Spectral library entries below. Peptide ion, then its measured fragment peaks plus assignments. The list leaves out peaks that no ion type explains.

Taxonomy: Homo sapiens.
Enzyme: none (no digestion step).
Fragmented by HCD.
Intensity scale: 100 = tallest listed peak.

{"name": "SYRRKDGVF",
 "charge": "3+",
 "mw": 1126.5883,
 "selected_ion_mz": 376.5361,
 "mz": [112.087, 120.081, 136.076, 166.086, 223.107, 247.144, 361.202, 394.712, 395.205, 403.717, 423.221, 423.715, 430.739, 432.228, 481.762, 563.304, 674.371, 846.420, 863.447],
 "intensity": [2, 100, 44, 50, 14, 5, 3, 5, 11, 50, 2, 6, 3, 48, 6, 4, 2, 3, 3],
 "label": ["immonium R-17", "immonium F", "immonium Y", "y1", "a2", "y2-18", "y6(2+)", "b6-18(2+)", "b6-17(2+)", "b6(2+)", "b7-18(2+)", "b7-17(2+)", "y7-17(2+)", "b7(2+)", "b8(2+)", "b4", "b5-17", "b7-17", "b7"]}
Est. probability: 99%